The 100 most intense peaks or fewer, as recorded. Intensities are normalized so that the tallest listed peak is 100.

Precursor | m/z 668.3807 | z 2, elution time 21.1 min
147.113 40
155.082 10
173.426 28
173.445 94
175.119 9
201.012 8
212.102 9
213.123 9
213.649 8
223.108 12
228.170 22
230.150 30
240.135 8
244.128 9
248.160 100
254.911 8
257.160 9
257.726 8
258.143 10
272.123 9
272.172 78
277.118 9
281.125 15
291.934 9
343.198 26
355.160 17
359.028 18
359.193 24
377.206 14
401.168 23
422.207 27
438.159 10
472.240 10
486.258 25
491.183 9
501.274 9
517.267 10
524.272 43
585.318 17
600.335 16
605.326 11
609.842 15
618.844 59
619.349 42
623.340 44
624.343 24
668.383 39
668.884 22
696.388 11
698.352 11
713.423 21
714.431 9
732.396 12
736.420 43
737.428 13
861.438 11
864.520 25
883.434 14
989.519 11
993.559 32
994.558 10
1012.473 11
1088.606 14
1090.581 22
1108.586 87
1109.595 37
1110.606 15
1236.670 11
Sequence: VKDEKIVFETK (99%)
Modified residues: none
Calculated monoisotopic mass: 1334.7446 Da
Cleavages seen: 10 of 10
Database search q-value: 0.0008
From protein: Class III stress response-related ATPase, AAA+ superfamily (clpC, Q18CA9)
Location: 805-815
Taxon: Clostridioides difficile
Order taken from the database: none
Annotation:
147.113  y1
248.160  y2
377.206  y3
524.272  y4
623.340  y5
736.420  y6
864.520  y7
993.559  y8
1108.586  y9
1236.670  y10
618.844  y10++
228.170  b2
343.198  b3
472.240  b4
600.335  b5
713.423  b6
1088.606  b9
230.150  y2-H2O
359.193  y3-H2O
605.326  y5-H2O
1090.581  y9-H2O
609.842  y10-H2O++
696.388  b6-NH3
668.383  precursor++
240.135  internal EK-H2O
244.128  internal KD
258.143  internal EK
277.118  internal FE
486.258  internal DEKI
619.349  y10++ isotope
624.343  y5 isotope
668.884  precursor++ isotope
714.431  b6 isotope
737.428  y6 isotope
994.558  y8 isotope
1109.595  y9 isotope
1110.606  y9 2nd isotope

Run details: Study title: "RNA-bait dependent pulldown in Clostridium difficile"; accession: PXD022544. Sample organism: Clostridioides difficile 630. Digested with trypsin. Run on Orbitrap Fusion, fragmented with HCD.